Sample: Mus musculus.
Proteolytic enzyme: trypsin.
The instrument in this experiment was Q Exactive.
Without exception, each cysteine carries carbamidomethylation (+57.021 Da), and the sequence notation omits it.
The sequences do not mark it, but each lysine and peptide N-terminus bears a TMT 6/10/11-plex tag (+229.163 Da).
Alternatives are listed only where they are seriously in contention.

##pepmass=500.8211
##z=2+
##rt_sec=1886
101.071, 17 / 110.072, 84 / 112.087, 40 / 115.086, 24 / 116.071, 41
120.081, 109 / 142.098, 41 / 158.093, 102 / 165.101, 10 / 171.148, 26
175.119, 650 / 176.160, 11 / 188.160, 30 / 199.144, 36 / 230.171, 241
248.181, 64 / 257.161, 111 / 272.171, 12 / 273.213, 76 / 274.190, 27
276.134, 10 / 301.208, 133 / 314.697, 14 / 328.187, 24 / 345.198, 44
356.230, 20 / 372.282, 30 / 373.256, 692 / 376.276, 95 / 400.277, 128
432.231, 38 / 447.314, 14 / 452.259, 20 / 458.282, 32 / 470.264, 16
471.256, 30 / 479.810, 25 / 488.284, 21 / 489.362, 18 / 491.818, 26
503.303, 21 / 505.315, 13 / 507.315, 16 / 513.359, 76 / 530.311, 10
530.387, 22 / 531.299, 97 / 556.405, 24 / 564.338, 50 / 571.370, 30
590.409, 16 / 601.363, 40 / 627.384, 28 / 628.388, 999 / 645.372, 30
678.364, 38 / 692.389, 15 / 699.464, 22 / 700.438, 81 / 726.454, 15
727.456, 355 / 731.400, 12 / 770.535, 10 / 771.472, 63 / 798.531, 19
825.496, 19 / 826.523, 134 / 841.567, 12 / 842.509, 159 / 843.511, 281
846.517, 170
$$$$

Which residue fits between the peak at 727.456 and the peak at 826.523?
With a residue mass of 99.068, valine (V) matches the gap of 99.067.

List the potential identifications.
{"AVLDVVR": 0.99}

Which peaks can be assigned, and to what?
b4 628.39, y3 373.26, y1 175.12, b5 727.46, tag ion 230.17, b6 826.52, b1 301.21, b2 400.28, y2-NH3 257.16, y1-NH3 158.09, y6 700.44, a1 273.21, b3 513.36, y5 601.36, immonium R-NH3 112.09, int. VV 199.14, y4-NH3 471.26, a2 372.28, y2 274.19, precursor-H2O²⁺ 491.82, int. VV-CO 171.15, int. VLD 328.19, a5 699.46, y4 488.28, y3-NH3 356.23, a6 798.53